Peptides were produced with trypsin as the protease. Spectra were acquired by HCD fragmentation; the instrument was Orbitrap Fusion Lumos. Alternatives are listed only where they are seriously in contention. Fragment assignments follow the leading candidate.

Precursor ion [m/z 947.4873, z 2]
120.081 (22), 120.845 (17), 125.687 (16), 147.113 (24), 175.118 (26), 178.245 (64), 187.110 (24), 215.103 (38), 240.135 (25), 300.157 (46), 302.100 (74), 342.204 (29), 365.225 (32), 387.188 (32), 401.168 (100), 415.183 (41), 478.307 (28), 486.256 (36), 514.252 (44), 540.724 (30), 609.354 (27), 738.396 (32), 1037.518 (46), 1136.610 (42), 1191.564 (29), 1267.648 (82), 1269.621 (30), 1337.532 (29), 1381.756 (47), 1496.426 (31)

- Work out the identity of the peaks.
  - y1, 147.113
- y3, 365.225
- y4, 478.307
- y5, 609.354
- y6, 738.396
- y10, 1136.610
- y11, 1267.648
- b2, 215.103
- b4, 401.168
- b5, 514.252
- a2, 187.110
- a5, 486.256
- internal-ADI, 300.157
- internal-DAD, 302.100
- internal-DII, 342.204
- internal-DADI, 415.183
- immonium F, 120.081

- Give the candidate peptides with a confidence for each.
  1. VDADIIMVDAIEMLAFK (near certain, 99%)

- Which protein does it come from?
  Microsomal triglyceride transfer protein homolog (dsc-4, G5ECG7), residues 222 to 238.

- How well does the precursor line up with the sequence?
  We calculate m/z 947.4887, so the error is -1.4 ppm.

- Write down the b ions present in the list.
  b2, b4 and b5.